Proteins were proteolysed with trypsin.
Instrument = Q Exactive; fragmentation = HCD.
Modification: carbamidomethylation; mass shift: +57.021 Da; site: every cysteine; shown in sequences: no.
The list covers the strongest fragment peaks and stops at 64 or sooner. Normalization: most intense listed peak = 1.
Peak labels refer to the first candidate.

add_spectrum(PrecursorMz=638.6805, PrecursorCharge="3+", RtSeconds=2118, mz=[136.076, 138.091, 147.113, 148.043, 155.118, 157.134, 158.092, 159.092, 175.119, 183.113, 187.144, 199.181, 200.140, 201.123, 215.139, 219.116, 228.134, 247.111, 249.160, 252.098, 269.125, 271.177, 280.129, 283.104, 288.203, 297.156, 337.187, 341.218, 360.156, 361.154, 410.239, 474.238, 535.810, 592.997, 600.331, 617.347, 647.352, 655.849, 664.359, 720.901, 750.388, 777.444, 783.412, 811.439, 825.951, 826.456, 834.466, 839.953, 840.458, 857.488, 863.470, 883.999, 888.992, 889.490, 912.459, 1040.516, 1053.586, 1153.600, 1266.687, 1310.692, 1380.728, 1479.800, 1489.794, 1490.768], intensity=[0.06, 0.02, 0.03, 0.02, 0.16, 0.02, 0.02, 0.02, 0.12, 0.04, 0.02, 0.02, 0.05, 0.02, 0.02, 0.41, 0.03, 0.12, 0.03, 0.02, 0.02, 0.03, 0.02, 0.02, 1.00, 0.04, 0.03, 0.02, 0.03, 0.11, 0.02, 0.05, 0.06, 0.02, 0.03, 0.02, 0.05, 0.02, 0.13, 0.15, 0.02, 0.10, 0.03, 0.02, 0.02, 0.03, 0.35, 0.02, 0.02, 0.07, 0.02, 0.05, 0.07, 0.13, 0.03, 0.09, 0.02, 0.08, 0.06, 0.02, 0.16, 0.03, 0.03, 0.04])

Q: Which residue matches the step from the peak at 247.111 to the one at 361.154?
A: Gap of 114.043 observed, consistent with residue mass 114.043 for asparagine (N).

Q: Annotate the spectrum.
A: y1 +R 175.12 | y2 +I 288.20 | y5 +PFD 647.35 | y7 +PL 857.49 | y9²⁺ +GR 535.81 | y10²⁺ +E 600.33 | y11²⁺ +Q 664.36 | y12²⁺ +I 720.90 | y13²⁺ +L 777.44 | y14²⁺ +N 834.47 | y15²⁺ +V 884.00 | b2 +M(+15.99)V 247.11 | b3 +N 361.15 | b4 +L 474.24 | y1-NH3 158.09 | y2-NH3 271.18 | y7-NH3 840.46 | y9-NH3 1053.59 | y11-NH3 1310.69 | y11-NH3²⁺ 655.85 | y14-NH3²⁺ 825.95 | b2-CH4SO 183.11 | b3-CH4SO 297.16 | b4-CH4SO 410.24 | b9-NH3 1040.52 | a2 219.12 | precursor-CH4SO³⁺ 617.35 | internal NL-CO 200.14 | internal NL 228.13 | internal NLI 341.22 | internal PFD 360.16 | y14-NH3²⁺ M+1 826.46

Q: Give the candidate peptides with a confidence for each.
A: M(+15.99)VNLIQEGRPLPFDIR (prob. 99%)

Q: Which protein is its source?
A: Hydro-lyase, Fe-S type, tartrate/fumarate subfamily, beta subunit (Cthe_3091, A3DK07, Acetivibrio thermocellus), residues 40 to 55.

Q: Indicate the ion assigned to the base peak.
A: m/z 288.203 is assigned as y2, that is, the last 2 residues (IR), charge 1+.

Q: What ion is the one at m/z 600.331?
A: The ion y10²⁺ gives the peak at m/z 600.331; it corresponds to the last 10 residues (EGRPLPFDIR), charge 2+.

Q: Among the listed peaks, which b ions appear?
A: b2, b3 and b4.